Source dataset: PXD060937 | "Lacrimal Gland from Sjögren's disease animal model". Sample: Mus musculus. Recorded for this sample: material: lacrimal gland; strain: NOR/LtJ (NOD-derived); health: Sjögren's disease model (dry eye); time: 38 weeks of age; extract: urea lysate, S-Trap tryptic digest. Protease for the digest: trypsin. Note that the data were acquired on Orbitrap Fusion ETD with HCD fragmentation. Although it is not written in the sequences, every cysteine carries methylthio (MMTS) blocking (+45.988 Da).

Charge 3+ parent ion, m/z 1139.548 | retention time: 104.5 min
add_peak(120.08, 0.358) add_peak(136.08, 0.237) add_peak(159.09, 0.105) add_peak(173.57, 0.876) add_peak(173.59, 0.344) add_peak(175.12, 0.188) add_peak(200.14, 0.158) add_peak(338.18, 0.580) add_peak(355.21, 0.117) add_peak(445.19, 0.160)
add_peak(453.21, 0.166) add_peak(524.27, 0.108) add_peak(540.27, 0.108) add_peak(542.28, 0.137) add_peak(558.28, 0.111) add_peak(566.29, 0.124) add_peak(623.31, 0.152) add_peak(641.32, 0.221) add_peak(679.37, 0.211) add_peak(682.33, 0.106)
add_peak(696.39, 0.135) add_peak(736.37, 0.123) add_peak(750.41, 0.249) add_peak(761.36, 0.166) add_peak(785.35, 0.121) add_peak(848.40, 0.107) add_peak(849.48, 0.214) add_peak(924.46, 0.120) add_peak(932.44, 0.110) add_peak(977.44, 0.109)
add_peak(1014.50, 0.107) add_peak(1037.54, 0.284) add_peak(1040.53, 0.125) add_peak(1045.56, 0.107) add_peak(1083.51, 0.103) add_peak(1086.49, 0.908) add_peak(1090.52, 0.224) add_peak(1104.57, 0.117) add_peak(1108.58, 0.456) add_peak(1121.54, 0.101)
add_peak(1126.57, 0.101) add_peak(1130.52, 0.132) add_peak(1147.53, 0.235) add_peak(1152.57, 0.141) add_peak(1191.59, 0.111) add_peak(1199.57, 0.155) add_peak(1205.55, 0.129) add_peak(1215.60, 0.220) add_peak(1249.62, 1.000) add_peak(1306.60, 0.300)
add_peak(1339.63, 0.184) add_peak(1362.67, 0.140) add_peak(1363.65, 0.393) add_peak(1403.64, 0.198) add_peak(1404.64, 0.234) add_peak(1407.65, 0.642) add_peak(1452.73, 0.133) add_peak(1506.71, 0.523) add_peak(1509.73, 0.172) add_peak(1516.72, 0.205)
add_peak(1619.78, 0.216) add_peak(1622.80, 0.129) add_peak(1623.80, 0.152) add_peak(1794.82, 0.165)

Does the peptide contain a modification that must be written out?
No, none.

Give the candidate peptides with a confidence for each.
HILANFNNYQFFIGENMNPDGMVALLDYR
Probability correct: 0.99
Next best: nothing close

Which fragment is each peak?
175.12 y1; 338.18 y2; 453.21 y3; 566.29 y4; 679.37 y5; 750.41 y6; 849.48 y7; 1037.54 y9; 1152.57 y10; 1249.62 y11; 1363.65 y12; 682.33 y12++; 1794.82 y16; 696.39 b6; 924.46 b8; 1215.60 b10; 1362.67 b11; 1509.73 b12; 1622.80 b13; 120.08 F immonium; 136.08 Y immonium; 1623.80 b13 13C

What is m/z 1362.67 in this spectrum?
Assignment for m/z 1362.67: b11, i.e. the first 11 residues (HILANFNNYQF), charge 1+.